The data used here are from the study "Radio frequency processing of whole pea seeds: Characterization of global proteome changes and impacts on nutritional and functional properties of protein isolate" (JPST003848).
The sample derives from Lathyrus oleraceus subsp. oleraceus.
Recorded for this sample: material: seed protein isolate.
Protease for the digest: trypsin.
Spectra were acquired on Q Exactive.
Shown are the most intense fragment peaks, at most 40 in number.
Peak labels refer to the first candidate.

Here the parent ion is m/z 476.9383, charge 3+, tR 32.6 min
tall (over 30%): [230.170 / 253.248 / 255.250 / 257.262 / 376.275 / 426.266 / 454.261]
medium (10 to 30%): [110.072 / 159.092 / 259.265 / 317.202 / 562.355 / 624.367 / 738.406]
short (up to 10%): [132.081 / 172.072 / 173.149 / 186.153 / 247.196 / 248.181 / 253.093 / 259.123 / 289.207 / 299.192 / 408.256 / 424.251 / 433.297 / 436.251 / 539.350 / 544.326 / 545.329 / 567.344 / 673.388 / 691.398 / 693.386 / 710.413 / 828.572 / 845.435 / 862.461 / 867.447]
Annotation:
ion	m/z
y1 +K(tmt)	376.275
y2 +W	562.355
y3 +E	691.398
y5 +GN	862.461
b1 +(tmt)-S	317.202
b2 +H	454.261
b3 +L	567.344
b4 +G	624.367
b5 +N	738.406
b6 +E	867.447
y2-NH3	545.329
y3-H2O	673.388
y5-NH3	845.435
b2-H2O	436.251
a1	289.207
a2	426.266
a3	539.350
a5	710.413
internal-GN	172.072
immonium H	110.072
immonium W	159.092
tag ion	230.170
First choice: (tmt)-SHLGNEWK(tmt) [99%]
Mods: a TMT 6/10/11-plex tag on the N-terminus and a TMT 6/10/11-plex tag on K8; Elemental formula: C59[13C]8H103N15[15N]2O17; Calculated mass: 1427.7927 Da; Precursor mass error: +0.3 ppm; Intensity explained: 66%; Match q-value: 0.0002